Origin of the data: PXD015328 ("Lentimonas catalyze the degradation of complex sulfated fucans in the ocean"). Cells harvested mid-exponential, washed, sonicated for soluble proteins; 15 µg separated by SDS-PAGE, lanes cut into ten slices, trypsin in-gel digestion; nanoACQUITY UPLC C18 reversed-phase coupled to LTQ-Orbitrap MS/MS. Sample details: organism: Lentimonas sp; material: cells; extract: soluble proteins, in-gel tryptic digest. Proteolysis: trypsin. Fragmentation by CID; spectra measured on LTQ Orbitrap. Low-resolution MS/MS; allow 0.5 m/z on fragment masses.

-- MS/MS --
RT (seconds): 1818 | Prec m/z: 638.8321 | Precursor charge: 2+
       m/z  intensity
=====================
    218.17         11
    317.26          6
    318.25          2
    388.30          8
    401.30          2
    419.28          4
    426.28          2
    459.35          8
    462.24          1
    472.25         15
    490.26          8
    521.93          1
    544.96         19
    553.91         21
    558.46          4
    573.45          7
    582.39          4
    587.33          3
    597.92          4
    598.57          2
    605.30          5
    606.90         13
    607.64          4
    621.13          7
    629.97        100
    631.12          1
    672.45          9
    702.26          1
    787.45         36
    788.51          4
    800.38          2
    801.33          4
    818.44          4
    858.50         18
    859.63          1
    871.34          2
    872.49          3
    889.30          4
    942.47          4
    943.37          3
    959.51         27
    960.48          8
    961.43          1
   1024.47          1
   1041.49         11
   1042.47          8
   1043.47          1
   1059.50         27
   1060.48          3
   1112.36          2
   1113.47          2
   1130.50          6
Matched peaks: 218.17 = y2, 317.26 = y3, 388.30 = y4, 459.35 = y5, 558.46 = y6, 672.45 = y7, 787.45 = y8, 858.50 = y9, 959.51 = y10, 553.91 = y11(2+), 582.39 = y12(2+), 419.28 = b4, 490.26 = b5, 605.30 = b6, 818.44 = b8, 889.30 = b9, 960.48 = b10, 1059.50 = b11, 1130.50 = b12, 544.96 = y11-H2O(2+), 472.25 = b5-H2O, 587.33 = b6-H2O, 702.26 = b7-NH3, 800.38 = b8-H2O, 801.33 = b8-NH3, 871.34 = b9-H2O, 872.49 = b9-NH3, 1041.49 = b11-H2O, 629.97 = precursor-H2O(2+), 788.51 = y8 iso1, 859.63 = y9 iso1, 961.43 = b10 iso1, 1060.48 = b11 iso1
Proposed peptide: LGM(ox)TADNVAAVAK (0.99)
PTMs: oxidation on M3
Molecular formula: C53H93N15O19S
Error: +0.3 ppm
Intensity explained: 85%
Cleavages seen: 12 of 12
Observed mass: 1275.650 Da
Order not shown by the fragments: none